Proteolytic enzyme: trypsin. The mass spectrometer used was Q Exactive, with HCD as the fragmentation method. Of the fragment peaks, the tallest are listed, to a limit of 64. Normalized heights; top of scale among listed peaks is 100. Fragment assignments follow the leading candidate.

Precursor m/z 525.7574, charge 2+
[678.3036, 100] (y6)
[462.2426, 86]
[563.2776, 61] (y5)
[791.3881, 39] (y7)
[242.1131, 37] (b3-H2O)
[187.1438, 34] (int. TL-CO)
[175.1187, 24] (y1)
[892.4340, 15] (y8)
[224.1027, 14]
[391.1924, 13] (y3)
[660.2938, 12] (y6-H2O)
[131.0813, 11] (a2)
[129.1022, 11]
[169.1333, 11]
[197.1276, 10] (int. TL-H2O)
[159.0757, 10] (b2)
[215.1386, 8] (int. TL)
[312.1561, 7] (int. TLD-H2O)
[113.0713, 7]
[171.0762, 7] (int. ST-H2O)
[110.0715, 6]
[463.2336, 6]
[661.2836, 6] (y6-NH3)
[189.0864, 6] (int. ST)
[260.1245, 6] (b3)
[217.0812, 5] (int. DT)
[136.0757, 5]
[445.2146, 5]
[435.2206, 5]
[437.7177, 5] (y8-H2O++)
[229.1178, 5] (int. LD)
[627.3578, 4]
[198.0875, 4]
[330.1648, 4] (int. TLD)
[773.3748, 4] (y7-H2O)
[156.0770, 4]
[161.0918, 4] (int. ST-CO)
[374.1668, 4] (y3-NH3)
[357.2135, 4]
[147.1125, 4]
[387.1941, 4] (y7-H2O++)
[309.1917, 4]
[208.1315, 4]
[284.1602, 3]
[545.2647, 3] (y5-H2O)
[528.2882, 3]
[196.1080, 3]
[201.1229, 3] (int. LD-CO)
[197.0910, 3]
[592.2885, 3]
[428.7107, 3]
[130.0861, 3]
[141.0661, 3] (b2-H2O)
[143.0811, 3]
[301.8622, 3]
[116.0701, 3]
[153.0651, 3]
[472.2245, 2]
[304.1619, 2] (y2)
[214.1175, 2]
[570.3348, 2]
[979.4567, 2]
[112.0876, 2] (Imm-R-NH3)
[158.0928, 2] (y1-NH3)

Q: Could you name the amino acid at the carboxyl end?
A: R (arginine).

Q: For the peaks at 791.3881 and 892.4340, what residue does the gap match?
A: The two peaks differ by 101.0459; this matches threonine (T), residue mass 101.0477.

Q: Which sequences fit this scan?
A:
#1 ASTLDTASER [0.99]

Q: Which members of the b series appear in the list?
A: b2 and b3.

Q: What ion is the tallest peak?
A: That's y6 at m/z 678.3036, in other words the last 6 residues (DTASER), charge 1+.